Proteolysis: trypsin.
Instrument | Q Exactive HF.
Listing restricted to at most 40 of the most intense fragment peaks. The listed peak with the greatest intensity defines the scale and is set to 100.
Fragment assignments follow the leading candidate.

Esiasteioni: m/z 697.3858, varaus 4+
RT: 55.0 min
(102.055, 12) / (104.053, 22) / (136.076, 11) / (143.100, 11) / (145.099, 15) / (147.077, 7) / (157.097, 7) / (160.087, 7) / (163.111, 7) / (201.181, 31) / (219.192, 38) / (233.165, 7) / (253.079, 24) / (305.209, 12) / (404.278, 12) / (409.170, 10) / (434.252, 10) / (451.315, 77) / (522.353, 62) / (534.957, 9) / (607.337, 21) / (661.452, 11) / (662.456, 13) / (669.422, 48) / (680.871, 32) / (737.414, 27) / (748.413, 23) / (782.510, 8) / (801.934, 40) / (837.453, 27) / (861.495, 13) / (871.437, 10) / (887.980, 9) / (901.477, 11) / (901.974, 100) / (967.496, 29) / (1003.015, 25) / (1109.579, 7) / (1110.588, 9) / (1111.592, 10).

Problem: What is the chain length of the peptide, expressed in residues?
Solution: 16 amino acid residues.

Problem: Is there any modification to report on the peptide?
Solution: Yes, namely an iTRAQ 8-plex tag on the N-terminus, an iTRAQ 8-plex tag on K4 and an iTRAQ 8-plex tag on K16.

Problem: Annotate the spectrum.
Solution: b10^2 901.974, y1 451.315, y2 522.353, y3 669.422, b8^2 801.934, b6^2 680.871, b11^2 967.496, b7^2 737.414, b9^2 837.453, b12^2 1003.015, immonium M 104.053, b5^2 607.337, whole tag 305.209, immonium E 102.055, b1 434.252, y4 782.510

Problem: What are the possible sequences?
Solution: {"(+304.21)-EMSK(+304.21)EFIEAEMALFAK(+304.21)": "99%"}

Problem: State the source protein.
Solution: NAD(P) transhydrogenase, mitochondrial (C7M84_023455, A0A3R7QM12), residues 291 to 306 (not unique: other genes encoding it, 1).

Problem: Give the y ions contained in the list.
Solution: y1, y2, y3 and y4.

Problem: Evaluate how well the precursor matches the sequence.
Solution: -0.8 ppm, based on a calculated m/z of 697.3863.

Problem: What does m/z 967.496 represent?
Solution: m/z 967.496 represents b11^2, namely the first 11 residues (EMSKEFIEAEM), charge 2+.